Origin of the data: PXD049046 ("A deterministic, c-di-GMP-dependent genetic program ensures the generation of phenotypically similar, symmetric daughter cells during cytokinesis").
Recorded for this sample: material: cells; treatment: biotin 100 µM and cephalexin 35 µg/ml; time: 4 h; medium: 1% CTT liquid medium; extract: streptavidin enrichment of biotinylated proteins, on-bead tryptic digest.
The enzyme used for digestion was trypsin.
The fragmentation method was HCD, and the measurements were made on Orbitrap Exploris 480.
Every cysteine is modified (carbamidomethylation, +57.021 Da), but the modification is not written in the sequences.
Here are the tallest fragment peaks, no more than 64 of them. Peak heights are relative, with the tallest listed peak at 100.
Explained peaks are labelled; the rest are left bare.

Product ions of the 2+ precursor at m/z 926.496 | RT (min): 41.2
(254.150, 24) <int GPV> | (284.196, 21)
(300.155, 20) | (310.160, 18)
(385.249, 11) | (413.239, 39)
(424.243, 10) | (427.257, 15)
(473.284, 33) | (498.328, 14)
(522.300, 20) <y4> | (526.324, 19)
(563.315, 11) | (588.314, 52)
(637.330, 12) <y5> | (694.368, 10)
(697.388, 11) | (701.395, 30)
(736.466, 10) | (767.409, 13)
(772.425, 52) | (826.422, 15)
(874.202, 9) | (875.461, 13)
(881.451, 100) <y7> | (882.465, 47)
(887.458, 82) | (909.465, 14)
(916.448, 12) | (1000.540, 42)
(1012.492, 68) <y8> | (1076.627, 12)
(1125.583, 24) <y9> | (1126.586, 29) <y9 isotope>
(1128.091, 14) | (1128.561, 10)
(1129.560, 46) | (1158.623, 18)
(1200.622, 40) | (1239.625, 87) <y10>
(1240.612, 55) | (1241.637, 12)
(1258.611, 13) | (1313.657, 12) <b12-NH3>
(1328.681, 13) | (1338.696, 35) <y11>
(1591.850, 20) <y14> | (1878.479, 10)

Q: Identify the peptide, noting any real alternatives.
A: LFGPVVNIMPFDYALR
Certainty: 99%
Probable co-eluting peptide: LAVELPIGSTLQETQAELDALDAQVR, charge 3, m/z 927.50; its peaks: 284.196 [b3], 413.239 [b4], 473.284 [y4], 526.324 [b5], 588.314 [y5], 701.395 [y6], 736.466 [b7], 887.458 [y8], 1000.540 [y9], 1200.622 [y11], 1328.681 [y12]